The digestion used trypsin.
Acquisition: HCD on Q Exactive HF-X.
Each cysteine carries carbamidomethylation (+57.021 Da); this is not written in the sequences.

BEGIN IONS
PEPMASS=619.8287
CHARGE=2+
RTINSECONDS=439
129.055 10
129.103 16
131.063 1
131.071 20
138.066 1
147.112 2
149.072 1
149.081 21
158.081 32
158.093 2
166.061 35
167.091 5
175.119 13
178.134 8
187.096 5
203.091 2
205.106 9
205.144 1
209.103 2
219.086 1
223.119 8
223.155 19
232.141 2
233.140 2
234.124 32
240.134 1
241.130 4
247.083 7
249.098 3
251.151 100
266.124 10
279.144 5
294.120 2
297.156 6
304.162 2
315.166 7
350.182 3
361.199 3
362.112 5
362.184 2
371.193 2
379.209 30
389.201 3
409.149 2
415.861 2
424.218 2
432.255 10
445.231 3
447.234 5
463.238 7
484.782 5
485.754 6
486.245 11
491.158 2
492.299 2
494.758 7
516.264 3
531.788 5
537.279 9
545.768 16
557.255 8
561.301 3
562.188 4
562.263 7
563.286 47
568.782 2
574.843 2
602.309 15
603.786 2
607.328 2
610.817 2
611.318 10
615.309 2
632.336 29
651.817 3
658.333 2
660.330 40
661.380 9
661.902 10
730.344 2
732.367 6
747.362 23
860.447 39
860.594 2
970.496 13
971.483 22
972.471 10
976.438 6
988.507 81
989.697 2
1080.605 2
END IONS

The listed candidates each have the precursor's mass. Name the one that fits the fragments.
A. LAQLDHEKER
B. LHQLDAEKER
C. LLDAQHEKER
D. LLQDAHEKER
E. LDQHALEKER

B: LHQLDAEKER. Tally of matched b and y ions: 5 for A, 12 for B, 5 for C, 5 for D and 5 for E.

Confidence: secure, 99%
Ion assignments: 158.093 is y1-NH3 | 175.119 is y1 | 223.155 is a2 | 233.140 is b2-H2O | 251.151 is b2 | 266.124 is internal HQ | 304.162 is y2 | 361.199 is b3-H2O | 362.184 is b3-NH3 | 379.209 is b3 | 432.255 is y3 | 485.754 is y8-H2O++ | 486.245 is y8-NH3++ | 494.758 is y8++ | 561.301 is y4 | 563.286 is y9++ | 610.817 is parent-H2O++ | 611.318 is parent-NH3++ | 615.309 is y5-NH3 | 632.336 is y5 | 730.344 is y6-NH3 | 747.362 is y6 | 860.447 is y7 | 970.496 is y8-H2O | 971.483 is y8-NH3 | 988.507 is y8